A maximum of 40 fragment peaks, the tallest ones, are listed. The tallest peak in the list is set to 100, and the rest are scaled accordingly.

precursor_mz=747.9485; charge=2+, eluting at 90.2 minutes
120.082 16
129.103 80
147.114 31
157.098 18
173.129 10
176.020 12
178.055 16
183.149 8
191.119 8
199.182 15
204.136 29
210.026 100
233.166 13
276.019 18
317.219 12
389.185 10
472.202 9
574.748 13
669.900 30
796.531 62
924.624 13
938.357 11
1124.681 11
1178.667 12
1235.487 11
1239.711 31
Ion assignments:
129.103	a2+
147.114	y1+
157.098	b2+
204.136	y2+
317.219	y3+
669.900	y13++
796.531	y8+
924.624	y9+
1178.667	b12+
1239.711	y12+
Potential peptides: {"GVVDAEKPGLVLLGK": 0.99}
Chemical formula: C68H119N17O20
Calculated mass: 1493.8817 Da
Mass error: +0.5 ppm
Intensity explained: 53%
Bond coverage: 7 of 14
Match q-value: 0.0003
Observed mass: 1493.882 Da
Stretches of unproven order: G1-V2, D4-E6, P8-L12

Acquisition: Proteins were digested with trypsin. The experiment used Q Exactive as its mass spectrometer.